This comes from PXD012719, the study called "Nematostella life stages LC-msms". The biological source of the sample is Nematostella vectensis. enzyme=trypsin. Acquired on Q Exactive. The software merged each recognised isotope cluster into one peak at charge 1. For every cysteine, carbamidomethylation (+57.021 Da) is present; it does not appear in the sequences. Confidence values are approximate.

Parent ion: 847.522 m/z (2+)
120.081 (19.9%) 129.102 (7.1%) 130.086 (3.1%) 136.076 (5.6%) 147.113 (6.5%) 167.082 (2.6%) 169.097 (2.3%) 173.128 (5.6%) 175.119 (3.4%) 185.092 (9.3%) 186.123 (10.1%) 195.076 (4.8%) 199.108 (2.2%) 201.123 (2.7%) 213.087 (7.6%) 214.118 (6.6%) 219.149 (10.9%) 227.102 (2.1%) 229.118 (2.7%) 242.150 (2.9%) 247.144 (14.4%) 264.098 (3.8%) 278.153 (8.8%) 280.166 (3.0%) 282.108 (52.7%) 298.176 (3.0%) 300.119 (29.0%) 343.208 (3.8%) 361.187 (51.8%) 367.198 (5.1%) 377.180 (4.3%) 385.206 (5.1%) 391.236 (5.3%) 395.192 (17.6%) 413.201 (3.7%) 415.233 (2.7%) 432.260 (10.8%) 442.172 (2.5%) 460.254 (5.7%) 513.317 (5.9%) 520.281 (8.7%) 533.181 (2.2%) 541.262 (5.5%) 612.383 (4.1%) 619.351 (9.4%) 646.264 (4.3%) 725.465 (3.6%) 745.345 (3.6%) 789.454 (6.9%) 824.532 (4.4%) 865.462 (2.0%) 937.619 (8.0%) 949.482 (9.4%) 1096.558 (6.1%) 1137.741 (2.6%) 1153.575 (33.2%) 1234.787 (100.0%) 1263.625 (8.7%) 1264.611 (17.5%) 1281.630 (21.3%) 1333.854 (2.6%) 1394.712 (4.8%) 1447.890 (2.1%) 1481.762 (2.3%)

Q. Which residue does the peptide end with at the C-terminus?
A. Arginine (R)

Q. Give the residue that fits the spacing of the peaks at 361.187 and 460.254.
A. The difference is 99.067, which corresponds to valine (V), residue mass 99.068.

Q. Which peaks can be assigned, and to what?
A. 175.12: y1 +R; 343.21: y3 +PA; 513.32: y5 +GL; 612.38: y6 +V; 725.47: y7 +L; 824.53: y8 +V; 937.62: y9 +I; 1137.74: y11 +TV; 1234.79: y12 +P; 1333.85: y13 +V; 1447.89: y14 +N; 247.14: b2 +FV; 361.19: b3 +N; 460.25: b4 +V; 219.15: a2; 432.26: a4; 280.17: internal VPT-H2O; 298.18: internal VPT; 120.08: imm(F)

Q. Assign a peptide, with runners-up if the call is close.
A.
1. FVNVPTVIVLVGLPAR 0.99